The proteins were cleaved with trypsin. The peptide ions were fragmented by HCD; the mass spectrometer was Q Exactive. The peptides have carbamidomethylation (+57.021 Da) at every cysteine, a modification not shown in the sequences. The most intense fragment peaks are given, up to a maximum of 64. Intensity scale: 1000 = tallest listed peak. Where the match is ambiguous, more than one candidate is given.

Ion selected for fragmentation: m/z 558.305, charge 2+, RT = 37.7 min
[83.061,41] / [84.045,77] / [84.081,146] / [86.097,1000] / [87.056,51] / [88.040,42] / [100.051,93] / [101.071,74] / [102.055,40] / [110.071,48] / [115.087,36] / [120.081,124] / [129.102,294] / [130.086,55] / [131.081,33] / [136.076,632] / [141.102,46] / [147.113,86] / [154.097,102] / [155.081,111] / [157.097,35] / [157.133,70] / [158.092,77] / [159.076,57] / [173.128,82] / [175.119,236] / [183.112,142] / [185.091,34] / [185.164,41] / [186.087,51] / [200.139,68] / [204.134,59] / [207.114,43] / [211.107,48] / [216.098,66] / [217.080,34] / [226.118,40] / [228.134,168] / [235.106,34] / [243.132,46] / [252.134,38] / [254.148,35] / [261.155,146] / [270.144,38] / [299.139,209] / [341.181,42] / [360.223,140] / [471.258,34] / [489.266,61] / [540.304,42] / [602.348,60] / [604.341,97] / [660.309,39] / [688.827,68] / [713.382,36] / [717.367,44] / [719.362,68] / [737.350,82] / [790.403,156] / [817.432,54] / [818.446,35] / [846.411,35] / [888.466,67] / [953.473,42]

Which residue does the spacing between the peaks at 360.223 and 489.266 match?
That is a gap of 129.043, so it matches glutamate (E) (residue mass 129.043).

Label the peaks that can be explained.
86.097  imm(L/I)
129.102  y_1-H2O+
228.134  b_2+
84.081  imm(K-NH3)
261.155  y_3+
360.223  y_4+
147.113  y_1+
84.045  imm(E-H2O)
101.071  imm(Q)
200.139  a_2+
489.266  y_5+
602.348  y_6+
204.134  y_2+
130.086  y_1-NH3+
817.432  y_8+
87.056  imm(N)
211.107  b_2-NH3+
102.055  imm(E)
713.382  y_7-NH3+
471.258  y_5-H2O+

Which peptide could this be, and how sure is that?
LNASQLEVGGK
ID confidence: 99%